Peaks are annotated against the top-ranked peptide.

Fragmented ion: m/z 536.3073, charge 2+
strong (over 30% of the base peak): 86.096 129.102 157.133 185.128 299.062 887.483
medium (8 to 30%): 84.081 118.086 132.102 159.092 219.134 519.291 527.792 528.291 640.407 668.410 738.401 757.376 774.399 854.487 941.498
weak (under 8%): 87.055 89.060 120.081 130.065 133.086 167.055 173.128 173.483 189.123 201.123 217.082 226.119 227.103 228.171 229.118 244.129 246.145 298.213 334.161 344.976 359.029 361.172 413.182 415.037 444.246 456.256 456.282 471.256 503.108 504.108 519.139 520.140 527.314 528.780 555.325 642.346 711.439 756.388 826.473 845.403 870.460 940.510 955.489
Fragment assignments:
84.08 → immonium K-NH3
86.10 → immonium L/I
87.06 → immonium N
132.10 → y1
157.13 → a2
185.13 → b2
228.17 → int. KV
229.12 → y2-NH3
244.13 → int. DK
246.15 → y2
298.21 → b3
361.17 → y3
444.25 → y8^2+
456.28 → int. LDKV
527.79 → prec-NH3^2+
528.29 → prec-NH3^2+ isotope
640.41 → b6
642.35 → y6-NH3
711.44 → b7
756.39 → y7-H2O
757.38 → y7-NH3
774.40 → y7
826.47 → b8
870.46 → y8-NH3
887.48 → y8
940.51 → b9
Matches:
- ALLDKVADNL (prob. 0.99)
Modifications: none | Chemical formula: C47H82N12O16 | Error: +2.7 ppm | Cleavages seen: 6 of 9 | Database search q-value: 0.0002 | Taxon: Homo sapiens

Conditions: The sample under study is from Homo sapiens. Experimental condition: run type: fraction series; strain: SK-N-MC expressing HLA-A*02:01; material: cells; health: Ewing sarcoma; treatment: interferon gamma; dose: 100 IU/mL; time: 24 h; extract: HLA class I peptides (bb7.2 immunoprecipitation); fraction: 2. No protease was added before measurement. The mass spectrometer used was Orbitrap Fusion, with HCD as the fragmentation method.